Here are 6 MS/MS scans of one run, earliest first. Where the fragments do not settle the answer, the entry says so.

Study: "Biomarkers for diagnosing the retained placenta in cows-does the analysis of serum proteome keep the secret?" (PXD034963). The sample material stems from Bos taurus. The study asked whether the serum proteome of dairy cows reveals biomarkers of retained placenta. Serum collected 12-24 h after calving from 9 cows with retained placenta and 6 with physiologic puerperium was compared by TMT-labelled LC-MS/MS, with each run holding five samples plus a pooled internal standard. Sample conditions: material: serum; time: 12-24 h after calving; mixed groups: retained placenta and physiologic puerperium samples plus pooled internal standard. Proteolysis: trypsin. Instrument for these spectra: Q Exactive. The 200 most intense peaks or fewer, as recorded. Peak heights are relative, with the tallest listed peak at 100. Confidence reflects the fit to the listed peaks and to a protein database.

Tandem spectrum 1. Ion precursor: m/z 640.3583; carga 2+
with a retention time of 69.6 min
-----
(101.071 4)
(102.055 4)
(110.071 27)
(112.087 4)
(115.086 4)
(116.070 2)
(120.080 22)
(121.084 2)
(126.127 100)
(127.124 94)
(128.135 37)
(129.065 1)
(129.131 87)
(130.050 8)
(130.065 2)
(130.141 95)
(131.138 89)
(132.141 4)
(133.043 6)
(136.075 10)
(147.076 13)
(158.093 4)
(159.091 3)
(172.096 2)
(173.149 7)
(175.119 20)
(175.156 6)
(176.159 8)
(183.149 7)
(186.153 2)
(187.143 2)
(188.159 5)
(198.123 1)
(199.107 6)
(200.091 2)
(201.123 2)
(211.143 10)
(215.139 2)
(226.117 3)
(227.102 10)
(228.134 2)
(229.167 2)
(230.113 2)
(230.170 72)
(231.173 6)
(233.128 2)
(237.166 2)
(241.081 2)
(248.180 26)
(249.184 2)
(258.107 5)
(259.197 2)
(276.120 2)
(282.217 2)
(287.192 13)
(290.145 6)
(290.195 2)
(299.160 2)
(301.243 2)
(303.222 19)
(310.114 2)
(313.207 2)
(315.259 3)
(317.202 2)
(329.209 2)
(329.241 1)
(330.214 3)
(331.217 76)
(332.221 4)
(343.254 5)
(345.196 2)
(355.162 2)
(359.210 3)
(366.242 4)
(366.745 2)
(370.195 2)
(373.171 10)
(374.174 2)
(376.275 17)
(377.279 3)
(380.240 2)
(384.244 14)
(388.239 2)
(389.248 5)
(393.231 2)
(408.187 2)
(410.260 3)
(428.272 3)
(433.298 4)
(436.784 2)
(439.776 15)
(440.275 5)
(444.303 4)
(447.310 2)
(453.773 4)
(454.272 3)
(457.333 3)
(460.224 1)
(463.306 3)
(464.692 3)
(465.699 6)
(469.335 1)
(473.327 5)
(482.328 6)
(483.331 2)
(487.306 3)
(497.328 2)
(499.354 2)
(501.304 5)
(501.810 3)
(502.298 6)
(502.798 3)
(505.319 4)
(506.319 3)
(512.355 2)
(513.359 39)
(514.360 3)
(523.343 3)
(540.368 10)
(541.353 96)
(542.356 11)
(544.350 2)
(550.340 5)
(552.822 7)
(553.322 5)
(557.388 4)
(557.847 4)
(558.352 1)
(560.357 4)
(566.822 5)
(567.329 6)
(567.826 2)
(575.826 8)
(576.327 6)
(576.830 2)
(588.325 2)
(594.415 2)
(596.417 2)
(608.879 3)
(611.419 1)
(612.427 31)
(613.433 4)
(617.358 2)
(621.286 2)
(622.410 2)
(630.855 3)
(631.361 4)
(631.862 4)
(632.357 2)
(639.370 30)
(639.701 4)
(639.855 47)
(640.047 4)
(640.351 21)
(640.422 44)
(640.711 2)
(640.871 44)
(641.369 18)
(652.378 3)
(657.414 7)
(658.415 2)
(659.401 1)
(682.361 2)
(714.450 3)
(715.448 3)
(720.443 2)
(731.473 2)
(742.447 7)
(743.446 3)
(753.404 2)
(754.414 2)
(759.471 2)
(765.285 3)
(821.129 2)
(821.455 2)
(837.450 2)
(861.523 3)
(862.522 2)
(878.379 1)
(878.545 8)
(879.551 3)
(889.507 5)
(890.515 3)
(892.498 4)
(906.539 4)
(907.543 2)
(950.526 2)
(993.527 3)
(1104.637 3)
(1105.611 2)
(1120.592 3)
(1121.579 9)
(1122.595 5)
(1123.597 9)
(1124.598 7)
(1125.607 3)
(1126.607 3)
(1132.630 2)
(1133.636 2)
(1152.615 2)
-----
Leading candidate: (+229.16)-IRPYFPEQ with an M+1 precursor
P(correct): 55%
Could also be: other 45%
Identified fragments:
101.071: imm. Q
102.055: imm. E
112.087: imm. R-17
120.080: imm. F
121.084: imm. F M+1
126.127: reporter
127.124: reporter
128.135: reporter
129.065: y1-18
129.131: reporter
130.141: reporter
131.138: reporter
132.141: reporter M+1
136.075: imm. Y
147.076: y1
230.170: cleaved tag
231.173: cleaved tag M+1
258.107: y2-18
276.120: y2
315.259: a1
343.254: b1
355.162: y3-18
373.171: y3
374.174: y3 M+1
380.240: b4(2+)
453.773: b5(2+)
454.272: b5(2+) M+1
482.328: b2-17
483.331: b2-17 M+1
499.354: b2
502.298: b6(2+)
502.798: b6(2+) M+1
566.822: b7(2+)
567.329: b7(2+) M+1
567.826: b7(2+) M+2
630.855: precursor-18(2+)
631.361: precursor-18(2+) M+1
631.862: precursor-18(2+) M+2
639.855: precursor(2+)
640.351: precursor(2+) M+1
731.473: a4
742.447: b4-17
743.446: b4-17 M+1
759.471: b4
878.545: a5
879.551: a5 M+1
889.507: b5-17
890.515: b5-17 M+1
906.539: b5
907.543: b5 M+1
1104.637: a7
1132.630: b7
1133.636: b7 M+1

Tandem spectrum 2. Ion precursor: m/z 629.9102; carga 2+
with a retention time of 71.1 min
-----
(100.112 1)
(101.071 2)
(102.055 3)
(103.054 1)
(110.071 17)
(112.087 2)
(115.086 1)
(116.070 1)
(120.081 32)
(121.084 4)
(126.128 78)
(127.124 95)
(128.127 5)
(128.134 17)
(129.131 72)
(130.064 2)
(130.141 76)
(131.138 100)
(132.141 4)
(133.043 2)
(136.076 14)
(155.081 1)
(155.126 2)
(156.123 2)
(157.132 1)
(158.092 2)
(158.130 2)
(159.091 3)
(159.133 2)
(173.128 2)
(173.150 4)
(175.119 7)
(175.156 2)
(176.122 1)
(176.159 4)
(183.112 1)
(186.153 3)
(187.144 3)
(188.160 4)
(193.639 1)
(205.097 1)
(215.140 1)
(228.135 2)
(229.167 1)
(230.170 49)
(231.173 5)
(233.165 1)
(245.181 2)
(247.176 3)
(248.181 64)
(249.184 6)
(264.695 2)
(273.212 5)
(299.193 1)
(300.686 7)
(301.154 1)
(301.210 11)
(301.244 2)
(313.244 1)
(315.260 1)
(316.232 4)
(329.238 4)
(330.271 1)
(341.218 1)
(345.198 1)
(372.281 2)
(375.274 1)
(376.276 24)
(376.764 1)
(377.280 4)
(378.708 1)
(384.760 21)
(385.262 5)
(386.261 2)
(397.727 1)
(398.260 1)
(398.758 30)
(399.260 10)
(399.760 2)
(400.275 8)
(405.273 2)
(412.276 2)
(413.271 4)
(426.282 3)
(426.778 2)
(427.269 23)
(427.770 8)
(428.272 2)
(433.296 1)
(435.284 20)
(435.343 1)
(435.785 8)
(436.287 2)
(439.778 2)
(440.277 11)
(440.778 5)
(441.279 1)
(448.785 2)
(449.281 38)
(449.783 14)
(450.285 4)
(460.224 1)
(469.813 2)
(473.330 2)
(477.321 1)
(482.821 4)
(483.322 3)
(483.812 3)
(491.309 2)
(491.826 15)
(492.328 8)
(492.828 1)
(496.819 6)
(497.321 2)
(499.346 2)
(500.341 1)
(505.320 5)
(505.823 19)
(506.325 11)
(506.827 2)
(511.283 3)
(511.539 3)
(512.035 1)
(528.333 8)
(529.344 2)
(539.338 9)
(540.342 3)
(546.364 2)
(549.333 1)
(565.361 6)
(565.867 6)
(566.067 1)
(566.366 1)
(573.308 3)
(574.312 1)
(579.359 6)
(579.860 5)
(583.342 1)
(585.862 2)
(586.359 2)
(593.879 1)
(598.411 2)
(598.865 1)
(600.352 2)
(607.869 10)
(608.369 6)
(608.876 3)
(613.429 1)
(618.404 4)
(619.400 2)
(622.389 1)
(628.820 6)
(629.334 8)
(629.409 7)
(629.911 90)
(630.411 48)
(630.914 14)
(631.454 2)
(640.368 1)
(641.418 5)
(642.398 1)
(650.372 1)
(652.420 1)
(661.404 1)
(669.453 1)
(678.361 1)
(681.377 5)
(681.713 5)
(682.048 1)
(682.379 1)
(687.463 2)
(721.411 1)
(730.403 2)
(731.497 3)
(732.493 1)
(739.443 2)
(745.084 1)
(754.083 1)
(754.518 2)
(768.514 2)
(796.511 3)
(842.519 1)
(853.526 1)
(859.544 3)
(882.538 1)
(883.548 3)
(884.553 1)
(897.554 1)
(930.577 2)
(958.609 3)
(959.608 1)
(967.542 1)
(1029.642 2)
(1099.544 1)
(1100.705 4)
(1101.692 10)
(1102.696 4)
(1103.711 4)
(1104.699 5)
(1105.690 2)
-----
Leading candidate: (+229.16)-AVQLLEK(+229.16)
P(correct): 75%
Could also be: other 25%
Identified fragments:
101.071: imm. Q
102.055: imm. E
126.128: reporter
127.124: reporter
128.127: reporter
128.134: reporter
129.131: reporter
130.141: reporter
131.138: reporter
132.141: reporter M+1
230.170: cleaved tag
231.173: cleaved tag M+1
273.212: a1
301.210: b1
372.281: a2
376.276: y1
377.280: y1 M+1
400.275: b2
500.341: a3
505.320: y2
528.333: b3
618.404: y3
629.911: precursor(2+)
630.411: precursor(2+) M+1
630.914: precursor(2+) M+2
641.418: b4
731.497: y4
842.519: y5-17
859.544: y5
883.548: b6
884.553: b6 M+1
958.609: y6
959.608: y6 M+1

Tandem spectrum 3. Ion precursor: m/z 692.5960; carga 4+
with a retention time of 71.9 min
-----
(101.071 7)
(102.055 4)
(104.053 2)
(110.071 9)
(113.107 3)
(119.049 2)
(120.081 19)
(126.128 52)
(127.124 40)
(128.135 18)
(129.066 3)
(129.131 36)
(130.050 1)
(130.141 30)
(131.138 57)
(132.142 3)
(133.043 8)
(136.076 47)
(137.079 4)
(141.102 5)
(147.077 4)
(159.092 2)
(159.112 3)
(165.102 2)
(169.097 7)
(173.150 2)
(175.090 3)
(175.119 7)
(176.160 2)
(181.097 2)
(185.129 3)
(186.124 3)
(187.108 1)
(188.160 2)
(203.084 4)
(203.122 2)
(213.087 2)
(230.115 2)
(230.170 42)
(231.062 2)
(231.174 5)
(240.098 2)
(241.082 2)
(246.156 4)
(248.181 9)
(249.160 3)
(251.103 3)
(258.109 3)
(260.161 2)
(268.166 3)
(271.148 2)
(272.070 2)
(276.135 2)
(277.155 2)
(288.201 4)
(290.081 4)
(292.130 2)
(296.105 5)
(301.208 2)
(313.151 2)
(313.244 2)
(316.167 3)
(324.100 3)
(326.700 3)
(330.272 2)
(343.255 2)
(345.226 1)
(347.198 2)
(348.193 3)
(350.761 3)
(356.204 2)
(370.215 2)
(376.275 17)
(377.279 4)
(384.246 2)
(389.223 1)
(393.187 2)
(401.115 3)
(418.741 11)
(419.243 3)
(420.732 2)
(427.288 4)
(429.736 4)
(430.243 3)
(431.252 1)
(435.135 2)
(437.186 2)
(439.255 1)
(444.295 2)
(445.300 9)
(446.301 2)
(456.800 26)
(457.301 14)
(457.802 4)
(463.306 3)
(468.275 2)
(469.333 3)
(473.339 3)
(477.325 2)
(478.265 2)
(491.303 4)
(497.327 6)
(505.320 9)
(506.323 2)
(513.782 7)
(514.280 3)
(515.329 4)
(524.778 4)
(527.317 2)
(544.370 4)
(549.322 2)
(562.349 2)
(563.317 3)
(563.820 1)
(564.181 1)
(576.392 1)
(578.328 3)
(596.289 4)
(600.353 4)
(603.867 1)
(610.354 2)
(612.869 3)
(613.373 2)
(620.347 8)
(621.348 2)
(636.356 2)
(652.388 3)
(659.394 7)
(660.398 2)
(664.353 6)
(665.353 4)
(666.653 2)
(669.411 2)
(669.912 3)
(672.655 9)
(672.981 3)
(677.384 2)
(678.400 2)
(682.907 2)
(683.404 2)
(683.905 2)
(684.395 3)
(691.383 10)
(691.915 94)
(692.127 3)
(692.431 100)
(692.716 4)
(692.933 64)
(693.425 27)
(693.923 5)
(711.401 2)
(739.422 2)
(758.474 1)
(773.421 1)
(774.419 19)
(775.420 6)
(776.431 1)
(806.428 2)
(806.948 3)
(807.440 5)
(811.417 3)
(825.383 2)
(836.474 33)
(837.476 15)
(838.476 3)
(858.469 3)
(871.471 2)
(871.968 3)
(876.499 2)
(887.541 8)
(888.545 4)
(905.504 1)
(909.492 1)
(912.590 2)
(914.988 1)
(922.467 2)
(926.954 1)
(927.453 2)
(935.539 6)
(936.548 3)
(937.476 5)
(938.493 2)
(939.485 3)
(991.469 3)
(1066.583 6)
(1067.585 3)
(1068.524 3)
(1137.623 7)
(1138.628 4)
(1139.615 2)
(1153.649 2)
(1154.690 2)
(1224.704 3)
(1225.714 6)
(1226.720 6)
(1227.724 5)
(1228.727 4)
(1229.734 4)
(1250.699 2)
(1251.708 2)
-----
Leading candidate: K(+229.16)SVDDYQEC(+57.02)YLAMVPSHAVVAR
P(correct): 99%
Could also be: n/a
Modifications: a TMT 6/10/11-plex tag on K1 and carbamidomethylation on C9
Chemical formula: C118[13C]4H192N31[15N]O37S2
Intensity explained: 43%
Protein match: Serotransferrin (TF, Q29443)
Identified fragments:
101.071: imm. Q
102.055: imm. E
104.053: imm. M
110.071: imm. H
126.128: reporter
127.124: reporter
128.135: reporter
129.131: reporter
130.141: reporter
131.138: reporter
132.142: reporter M+1
133.043: imm. C(cam)
136.076: imm. Y
137.079: imm. Y M+1
175.119: y1
230.170: cleaved tag
231.174: cleaved tag M+1
246.156: y2
316.167: internal LAM
326.700: y6(2+)
330.272: a1
345.226: y3
348.193: internal YLA
356.204: y10(3+)
370.215: y7(2+)
393.187: internal PSHA
418.741: y8(2+)
419.243: y8(2+) M+1
427.288: b2-18
437.186: internal C(+57.02)YL
444.295: y4
445.300: b2
446.301: b2 M+1
468.275: y9(2+)
515.329: y5
544.370: b3
652.388: y6
659.394: b4
660.398: b4 M+1
739.422: y7
774.419: b5
775.420: b5 M+1
776.431: b5 M+2
836.474: y8
837.476: y8 M+1
838.476: y8 M+2
909.492: a6
935.539: y9
936.548: y9 M+1
937.476: b6
1066.583: y10
1067.585: y10 M+1
1137.623: y11
1138.628: y11 M+1
1250.699: y12
1251.708: y12 M+1

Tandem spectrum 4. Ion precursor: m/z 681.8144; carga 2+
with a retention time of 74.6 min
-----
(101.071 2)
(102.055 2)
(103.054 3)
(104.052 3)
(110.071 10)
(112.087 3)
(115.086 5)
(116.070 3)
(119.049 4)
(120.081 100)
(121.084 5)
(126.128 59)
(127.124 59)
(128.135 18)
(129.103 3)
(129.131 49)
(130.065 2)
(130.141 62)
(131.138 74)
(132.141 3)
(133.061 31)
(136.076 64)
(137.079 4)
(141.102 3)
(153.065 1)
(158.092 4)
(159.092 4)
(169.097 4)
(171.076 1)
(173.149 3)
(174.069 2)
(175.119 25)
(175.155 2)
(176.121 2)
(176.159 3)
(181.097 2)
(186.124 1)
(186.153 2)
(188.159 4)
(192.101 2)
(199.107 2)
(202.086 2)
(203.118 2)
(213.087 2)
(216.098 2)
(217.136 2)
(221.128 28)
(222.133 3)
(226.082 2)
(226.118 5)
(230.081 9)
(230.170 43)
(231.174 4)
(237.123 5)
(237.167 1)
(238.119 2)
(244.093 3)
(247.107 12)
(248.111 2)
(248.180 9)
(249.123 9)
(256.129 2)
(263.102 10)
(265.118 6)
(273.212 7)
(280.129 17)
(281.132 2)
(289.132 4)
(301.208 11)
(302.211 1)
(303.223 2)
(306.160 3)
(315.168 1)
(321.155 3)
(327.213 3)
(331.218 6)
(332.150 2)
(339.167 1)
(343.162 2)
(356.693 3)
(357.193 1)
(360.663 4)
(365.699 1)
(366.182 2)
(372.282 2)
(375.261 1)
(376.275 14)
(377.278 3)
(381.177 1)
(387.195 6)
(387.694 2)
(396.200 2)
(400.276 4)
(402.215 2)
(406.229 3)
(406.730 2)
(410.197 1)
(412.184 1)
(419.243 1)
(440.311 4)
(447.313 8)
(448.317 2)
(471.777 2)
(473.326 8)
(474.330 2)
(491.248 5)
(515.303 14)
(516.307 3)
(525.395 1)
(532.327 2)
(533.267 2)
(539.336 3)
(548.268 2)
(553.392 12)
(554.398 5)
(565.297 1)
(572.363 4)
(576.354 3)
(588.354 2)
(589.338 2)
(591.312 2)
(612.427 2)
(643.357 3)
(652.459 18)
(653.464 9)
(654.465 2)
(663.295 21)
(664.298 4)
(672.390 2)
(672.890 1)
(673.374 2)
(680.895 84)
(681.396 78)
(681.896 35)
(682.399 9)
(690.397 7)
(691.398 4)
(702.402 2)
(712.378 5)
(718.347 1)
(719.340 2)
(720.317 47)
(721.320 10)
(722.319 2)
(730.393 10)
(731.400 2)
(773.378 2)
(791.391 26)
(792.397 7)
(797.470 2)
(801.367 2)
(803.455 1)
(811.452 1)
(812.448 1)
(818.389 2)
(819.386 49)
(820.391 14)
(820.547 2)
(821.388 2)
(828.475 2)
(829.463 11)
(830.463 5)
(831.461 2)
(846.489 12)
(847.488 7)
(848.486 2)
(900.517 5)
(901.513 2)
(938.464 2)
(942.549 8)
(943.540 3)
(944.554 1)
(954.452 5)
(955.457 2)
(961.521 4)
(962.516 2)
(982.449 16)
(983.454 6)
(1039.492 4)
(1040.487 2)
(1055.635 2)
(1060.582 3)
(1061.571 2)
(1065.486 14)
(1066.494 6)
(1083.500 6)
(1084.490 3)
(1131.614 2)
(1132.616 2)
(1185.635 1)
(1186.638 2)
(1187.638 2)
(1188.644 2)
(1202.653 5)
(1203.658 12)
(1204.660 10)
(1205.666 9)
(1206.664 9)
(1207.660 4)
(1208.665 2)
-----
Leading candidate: (+229.16)-TC(+57.02)GDGVYTFN
P(correct): 99%
Could also be: n/a
Modifications: a TMT 6/10/11-plex tag on the N-terminus and carbamidomethylation on C2
Chemical formula: C56[13C]4H88N13[15N]O20S
Intensity explained: 55%
Protein match: Haptoglobin (HP, Q2TBU0)
Specificity: one end was not made by the enzyme
Identified fragments:
120.081: imm. F
121.084: imm. F M+1
126.128: reporter
127.124: reporter
128.135: reporter
129.131: reporter
130.141: reporter
131.138: reporter
132.141: reporter M+1
133.061: y1
136.076: imm. Y
137.079: imm. Y M+1
221.128: internal TF-28
222.133: internal TF-28 M+1
230.170: cleaved tag
231.174: cleaved tag M+1
237.123: internal YT-28
247.107: internal YT-18
248.111: internal YT-18 M+1
249.123: internal TF
263.102: y2-17
265.118: internal YT
280.129: y2
281.132: y2 M+1
303.223: a1
331.218: b1
381.177: y3
412.184: internal YTF
491.248: b2
548.268: b3
663.295: b4
664.298: b4 M+1
720.317: b5
721.320: b5 M+1
722.319: b5 M+2
791.391: a6
792.397: a6 M+1
819.386: b6
820.391: b6 M+1
821.388: b6 M+2
954.452: a7
955.457: a7 M+1
982.449: b7
983.454: b7 M+1
1065.486: b8-18
1066.494: b8-18 M+1
1083.500: b8

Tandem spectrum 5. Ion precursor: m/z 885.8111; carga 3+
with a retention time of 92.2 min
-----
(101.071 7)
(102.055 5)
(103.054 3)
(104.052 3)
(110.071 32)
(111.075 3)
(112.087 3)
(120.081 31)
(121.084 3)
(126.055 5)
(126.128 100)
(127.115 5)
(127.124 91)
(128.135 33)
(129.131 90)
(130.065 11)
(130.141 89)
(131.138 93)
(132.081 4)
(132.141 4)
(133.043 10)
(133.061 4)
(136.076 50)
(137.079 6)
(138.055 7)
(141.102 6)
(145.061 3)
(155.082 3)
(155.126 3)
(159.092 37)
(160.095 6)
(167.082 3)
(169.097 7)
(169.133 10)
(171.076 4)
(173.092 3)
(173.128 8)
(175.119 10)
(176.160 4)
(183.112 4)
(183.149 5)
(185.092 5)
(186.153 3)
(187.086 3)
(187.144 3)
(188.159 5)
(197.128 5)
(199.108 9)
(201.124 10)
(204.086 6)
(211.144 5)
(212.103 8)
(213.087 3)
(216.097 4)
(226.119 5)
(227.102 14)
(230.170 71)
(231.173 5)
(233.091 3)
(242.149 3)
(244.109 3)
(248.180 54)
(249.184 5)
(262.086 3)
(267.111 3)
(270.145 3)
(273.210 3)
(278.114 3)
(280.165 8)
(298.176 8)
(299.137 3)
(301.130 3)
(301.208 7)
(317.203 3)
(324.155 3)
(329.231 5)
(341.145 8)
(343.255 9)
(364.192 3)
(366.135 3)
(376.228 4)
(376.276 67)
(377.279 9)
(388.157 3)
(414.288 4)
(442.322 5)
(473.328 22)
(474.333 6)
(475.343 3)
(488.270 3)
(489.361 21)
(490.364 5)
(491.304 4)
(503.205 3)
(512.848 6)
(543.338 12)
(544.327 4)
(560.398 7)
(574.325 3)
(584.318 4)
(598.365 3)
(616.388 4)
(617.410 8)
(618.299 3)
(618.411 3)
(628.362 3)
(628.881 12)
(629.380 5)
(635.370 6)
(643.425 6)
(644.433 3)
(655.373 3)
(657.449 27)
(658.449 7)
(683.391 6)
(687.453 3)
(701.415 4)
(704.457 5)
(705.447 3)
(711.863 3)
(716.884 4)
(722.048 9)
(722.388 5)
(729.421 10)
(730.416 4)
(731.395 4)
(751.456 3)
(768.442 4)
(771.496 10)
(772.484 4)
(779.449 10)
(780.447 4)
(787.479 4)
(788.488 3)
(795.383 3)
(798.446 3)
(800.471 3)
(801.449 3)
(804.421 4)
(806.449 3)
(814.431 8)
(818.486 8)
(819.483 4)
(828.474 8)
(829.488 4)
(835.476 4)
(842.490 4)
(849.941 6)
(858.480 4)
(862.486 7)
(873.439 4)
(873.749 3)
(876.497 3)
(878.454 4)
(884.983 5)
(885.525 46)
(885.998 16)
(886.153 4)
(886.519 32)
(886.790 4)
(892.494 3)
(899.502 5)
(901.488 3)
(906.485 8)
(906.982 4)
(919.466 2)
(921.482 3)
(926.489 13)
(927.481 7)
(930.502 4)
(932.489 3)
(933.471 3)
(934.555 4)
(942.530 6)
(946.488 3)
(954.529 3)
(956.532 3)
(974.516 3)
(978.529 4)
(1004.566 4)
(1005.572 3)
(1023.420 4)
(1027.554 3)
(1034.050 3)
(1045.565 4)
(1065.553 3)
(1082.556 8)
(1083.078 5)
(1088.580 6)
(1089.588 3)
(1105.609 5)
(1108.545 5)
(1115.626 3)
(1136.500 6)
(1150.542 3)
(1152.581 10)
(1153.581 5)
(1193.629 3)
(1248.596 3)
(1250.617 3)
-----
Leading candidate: (+229.16)-ALEC(+57.02)LAC(+57.02)ITGGGNTAYNPALK(+229.16) with an M+3 precursor
P(correct): 80%
Could also be: other 20%
Identified fragments:
102.055: imm. E
126.128: reporter
127.124: reporter
128.135: reporter
129.131: reporter
130.141: reporter
131.138: reporter
132.141: reporter M+1
133.043: imm. C(cam)
136.076: imm. Y
137.079: imm. Y M+1
216.097: internal TGG
230.170: cleaved tag
231.173: cleaved tag M+1
273.210: a1
301.208: b1
329.231: y4(2+)
376.276: y1
377.279: y1 M+1
414.288: b2
489.361: y2
490.364: y2 M+1
543.338: b3
560.398: y3
657.449: y4
658.449: y4 M+1
771.496: y5
798.446: b5-18
934.555: y6

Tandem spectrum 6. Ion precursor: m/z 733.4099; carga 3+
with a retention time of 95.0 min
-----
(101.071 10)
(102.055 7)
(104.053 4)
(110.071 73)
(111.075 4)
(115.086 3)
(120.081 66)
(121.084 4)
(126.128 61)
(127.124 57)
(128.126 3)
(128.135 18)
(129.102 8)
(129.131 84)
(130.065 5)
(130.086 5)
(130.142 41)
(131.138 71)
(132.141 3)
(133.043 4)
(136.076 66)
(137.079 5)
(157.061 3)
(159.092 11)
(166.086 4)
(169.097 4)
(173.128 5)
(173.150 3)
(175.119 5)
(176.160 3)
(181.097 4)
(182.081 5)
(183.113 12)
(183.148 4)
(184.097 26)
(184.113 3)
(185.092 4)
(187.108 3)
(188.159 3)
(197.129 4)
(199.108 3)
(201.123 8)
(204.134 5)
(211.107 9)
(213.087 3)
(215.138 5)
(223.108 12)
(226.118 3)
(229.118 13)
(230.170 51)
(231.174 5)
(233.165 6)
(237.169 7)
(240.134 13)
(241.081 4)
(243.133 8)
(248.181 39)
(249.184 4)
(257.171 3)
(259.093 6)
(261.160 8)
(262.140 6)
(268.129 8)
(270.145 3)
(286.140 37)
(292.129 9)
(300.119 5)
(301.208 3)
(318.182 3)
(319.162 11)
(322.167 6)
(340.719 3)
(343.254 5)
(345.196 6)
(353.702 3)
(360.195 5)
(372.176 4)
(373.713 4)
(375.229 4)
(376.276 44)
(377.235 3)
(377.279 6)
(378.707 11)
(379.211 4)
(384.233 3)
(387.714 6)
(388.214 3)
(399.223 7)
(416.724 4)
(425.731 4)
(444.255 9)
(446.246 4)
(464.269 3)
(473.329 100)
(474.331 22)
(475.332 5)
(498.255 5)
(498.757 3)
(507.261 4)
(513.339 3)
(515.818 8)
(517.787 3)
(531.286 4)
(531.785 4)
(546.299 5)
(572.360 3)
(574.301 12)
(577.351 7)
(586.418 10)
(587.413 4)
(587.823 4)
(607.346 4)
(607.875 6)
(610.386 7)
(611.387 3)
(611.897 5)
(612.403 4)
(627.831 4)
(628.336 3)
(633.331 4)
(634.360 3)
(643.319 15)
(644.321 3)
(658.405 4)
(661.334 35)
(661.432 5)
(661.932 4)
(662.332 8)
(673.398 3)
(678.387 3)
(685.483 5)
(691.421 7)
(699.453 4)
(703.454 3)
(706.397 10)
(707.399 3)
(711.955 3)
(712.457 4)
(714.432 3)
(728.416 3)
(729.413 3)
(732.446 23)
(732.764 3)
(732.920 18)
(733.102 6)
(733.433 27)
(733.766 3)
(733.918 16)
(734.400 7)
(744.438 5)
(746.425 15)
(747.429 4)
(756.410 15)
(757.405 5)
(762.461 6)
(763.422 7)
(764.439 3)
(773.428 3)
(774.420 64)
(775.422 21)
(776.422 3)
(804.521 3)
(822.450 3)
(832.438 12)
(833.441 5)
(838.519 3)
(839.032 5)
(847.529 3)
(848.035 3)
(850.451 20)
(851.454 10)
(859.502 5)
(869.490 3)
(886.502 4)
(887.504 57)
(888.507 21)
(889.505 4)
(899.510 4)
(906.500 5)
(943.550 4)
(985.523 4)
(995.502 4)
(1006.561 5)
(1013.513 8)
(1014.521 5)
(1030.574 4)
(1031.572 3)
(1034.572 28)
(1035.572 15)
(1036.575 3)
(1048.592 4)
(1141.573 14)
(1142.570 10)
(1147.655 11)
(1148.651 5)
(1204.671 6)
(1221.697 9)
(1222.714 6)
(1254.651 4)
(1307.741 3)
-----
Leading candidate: (+229.16)-FSIEGSYQLEEVLPK(+229.16) with an M+1 precursor
P(correct): 99%
Could also be: n/a
Modifications: a TMT 6/10/11-plex tag on the N-terminus and a TMT 6/10/11-plex tag on K15
Chemical formula: C96[13C]8H163N19[15N]2O30
Intensity explained: 43%
Protein match: Plasma serine protease inhibitor (SERPINA5, Q9N2I2)
Identified fragments:
101.071: imm. Q
102.055: imm. E
120.081: imm. F
121.084: imm. F M+1
126.128: reporter
127.124: reporter
128.126: reporter
128.135: reporter
129.131: reporter
130.142: reporter
131.138: reporter
132.141: reporter M+1
136.076: imm. Y
137.079: imm. Y M+1
230.170: cleaved tag
231.174: cleaved tag M+1
237.169: y2(2+)
372.176: internal LEE
376.276: y1
377.235: b1
377.279: y1 M+1
464.269: b2
473.329: y2
474.331: y2 M+1
475.332: y2 M+2
577.351: b3
586.418: y3
685.483: y4
706.397: b4
707.399: b4 M+1
746.425: y11(2+)
763.422: b5
832.438: b6-18
833.441: b6-18 M+1
850.451: b6
851.454: b6 M+1
985.523: a7
995.502: b7-18
1013.513: b7
1014.521: b7 M+1
1141.573: b8
1142.570: b8 M+1
1254.651: b9